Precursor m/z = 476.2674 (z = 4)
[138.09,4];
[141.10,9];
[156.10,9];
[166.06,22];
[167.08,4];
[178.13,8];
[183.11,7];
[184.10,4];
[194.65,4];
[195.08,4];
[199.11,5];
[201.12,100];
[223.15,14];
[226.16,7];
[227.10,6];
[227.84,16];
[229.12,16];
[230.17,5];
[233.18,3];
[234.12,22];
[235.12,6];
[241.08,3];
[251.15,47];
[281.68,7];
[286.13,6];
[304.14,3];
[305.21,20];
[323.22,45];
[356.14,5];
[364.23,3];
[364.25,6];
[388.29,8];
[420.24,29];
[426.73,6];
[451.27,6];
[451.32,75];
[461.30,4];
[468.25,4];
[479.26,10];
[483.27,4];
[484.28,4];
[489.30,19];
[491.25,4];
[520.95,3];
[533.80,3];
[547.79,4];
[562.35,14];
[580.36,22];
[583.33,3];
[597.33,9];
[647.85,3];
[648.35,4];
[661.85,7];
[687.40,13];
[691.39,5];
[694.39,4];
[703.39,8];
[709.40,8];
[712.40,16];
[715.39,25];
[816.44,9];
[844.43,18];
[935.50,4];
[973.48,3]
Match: [+304.2071]-DLLHPSPEEEK[+304.2071]
Conf.: 0.98
Competing matches: none
Mods: a TMTpro tag on the N-terminus and a TMTpro tag on K11; Bond coverage: 5 of 10; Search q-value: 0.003; Organism: Homo sapiens; Measured neutral mass: 1901.040 Da; Order not shown by the fragments: L2-S6, P7-E8
Annotation:
y1 451.32
y1 2+ 226.16
y2 580.36
y3 709.40
y5 935.50
y5 2+ 468.25
b1 420.24
b6 2+ 484.28
b8 2+ 597.33
b9 2+ 661.85
y2-H2O 562.35
y2-H2O 2+ 281.68
y3-H2O 691.39
internal-PEE 356.14
internal-LLH 364.23
tag ion 305.21

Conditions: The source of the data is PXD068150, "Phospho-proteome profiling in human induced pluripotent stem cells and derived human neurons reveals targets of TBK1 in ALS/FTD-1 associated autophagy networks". This one is from Homo sapiens. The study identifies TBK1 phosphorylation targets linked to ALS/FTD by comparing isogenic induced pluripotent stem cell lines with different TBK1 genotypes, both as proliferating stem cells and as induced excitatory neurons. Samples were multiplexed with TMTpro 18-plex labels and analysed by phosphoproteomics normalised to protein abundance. Sample details: method: TMTpro 18-plex, Orbitrap HCD MS2. Protease used: trypsin. Fragmentation was carried out by HCD.